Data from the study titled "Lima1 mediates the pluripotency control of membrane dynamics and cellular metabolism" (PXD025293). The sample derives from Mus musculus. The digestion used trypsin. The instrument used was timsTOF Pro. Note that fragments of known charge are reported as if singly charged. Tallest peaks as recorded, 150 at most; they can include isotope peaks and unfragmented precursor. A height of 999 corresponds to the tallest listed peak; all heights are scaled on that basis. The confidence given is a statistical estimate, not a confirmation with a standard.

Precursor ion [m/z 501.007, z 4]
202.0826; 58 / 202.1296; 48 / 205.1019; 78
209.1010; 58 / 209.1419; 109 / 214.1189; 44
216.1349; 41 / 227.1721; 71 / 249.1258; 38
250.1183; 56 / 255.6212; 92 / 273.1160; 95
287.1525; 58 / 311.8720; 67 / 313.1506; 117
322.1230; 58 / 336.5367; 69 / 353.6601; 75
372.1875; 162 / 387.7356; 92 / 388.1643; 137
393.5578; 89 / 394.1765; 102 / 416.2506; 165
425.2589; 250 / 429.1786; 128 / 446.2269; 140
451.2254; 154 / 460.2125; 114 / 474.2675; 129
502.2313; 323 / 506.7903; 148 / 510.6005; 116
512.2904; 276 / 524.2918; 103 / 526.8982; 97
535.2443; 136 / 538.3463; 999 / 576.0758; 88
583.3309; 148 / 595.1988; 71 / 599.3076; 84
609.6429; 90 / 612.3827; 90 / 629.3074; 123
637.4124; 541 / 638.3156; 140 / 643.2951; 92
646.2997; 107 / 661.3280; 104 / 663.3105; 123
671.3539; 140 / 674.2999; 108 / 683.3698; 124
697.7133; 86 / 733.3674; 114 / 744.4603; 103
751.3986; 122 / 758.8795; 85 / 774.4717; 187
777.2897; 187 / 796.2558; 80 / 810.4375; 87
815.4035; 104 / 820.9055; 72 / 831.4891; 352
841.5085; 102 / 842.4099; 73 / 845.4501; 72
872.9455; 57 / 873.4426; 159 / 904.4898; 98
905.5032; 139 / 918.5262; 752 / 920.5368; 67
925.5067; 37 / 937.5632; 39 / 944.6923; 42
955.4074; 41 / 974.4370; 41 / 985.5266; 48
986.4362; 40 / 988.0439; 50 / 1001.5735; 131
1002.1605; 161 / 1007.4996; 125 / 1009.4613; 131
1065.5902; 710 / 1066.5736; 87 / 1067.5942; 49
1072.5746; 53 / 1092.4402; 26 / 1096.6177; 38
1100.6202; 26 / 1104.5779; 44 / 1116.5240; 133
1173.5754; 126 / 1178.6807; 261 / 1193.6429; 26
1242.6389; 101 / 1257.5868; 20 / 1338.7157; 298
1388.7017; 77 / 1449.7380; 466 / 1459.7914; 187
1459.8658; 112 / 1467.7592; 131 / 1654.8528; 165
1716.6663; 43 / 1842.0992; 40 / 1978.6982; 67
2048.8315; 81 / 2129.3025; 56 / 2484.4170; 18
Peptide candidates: {"SAVNYQC[Carbamidomethyl]LFSGHVLHLR": "very strong, 99%"}
PTMs: carbamidomethylation on C7 | Molecular formula: C89H137N27O24S | Theoretical neutral mass: 2000.0050 Da | Intensity explained: 41% | Cleavages seen: 12 of 16 | Order taken from the database: S1-N4, H15-L16
What each peak is: 538.3463 [y4] | 918.5262 [y8] | 1065.5902 [y9] | 637.4124 [y5] | 1449.7380 [y12-NH3] | 831.4891 [y7] | 1338.7157 [y11] | 1178.6807 [y10] | 425.2589 [y3] | 774.4717 [y6] | 416.2506 [y7 2+] | 372.1875 [b4] | 535.2443 [b5] | 663.3105 [b6] | 674.2999 [b12-NH3 2+] | 815.4035 [y13 2+] | 524.2918 [y9-H2O 2+] | 387.7356 [y6 2+] | 609.6429 [b16 3+] | 393.5578 [y10 3+] | 214.1189 [internal VN]